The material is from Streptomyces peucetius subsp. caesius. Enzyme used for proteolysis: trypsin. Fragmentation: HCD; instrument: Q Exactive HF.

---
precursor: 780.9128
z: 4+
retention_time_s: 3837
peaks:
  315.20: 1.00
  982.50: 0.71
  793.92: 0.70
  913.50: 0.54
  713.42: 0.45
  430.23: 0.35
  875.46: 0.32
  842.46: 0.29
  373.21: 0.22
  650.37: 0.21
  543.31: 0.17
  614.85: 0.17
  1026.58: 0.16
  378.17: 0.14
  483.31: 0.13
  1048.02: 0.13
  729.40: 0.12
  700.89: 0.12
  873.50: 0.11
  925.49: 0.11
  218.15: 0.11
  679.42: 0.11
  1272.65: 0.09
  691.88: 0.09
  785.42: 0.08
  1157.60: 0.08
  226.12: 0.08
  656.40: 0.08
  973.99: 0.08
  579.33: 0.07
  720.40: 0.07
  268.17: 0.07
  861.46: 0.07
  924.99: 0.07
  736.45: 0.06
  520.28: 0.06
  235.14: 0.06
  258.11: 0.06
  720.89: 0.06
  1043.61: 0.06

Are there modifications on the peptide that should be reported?
Nope.

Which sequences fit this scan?
VRNLPVGHGLNAATGEYVDMIAEGIIDPAK (99%)

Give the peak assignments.
y2: 218.15
AEG internal: 258.11
y3: 315.20
YVD internal: 378.17
y4: 430.23
b4: 483.31
y5: 543.31
b11++: 579.33
b12++: 614.85
b13++: 650.37
y6: 656.40
b6: 679.42
b14-H2O++: 691.88
b14++: 700.89
y7: 713.42
b15-H2O++: 720.40
b15-NH3++: 720.89
b15++: 729.40
b7: 736.45
b16-NH3++: 785.42
b16++: 793.92
y8: 842.46
b8: 873.50
b17++: 875.46
y9: 913.50
b18++: 924.99
b18++ 13C: 925.49
b19-NH3++: 973.99
b19++: 982.50
y10: 1026.58
b10: 1043.61
b20++: 1048.02
y12: 1272.65

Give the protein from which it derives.
Chaperonin GroEL (groL, A0ABY6I7C9), residues 466 to 495.

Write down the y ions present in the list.
y2, y3, y4, y5, y6, y7, y8, y9, y10 and y12.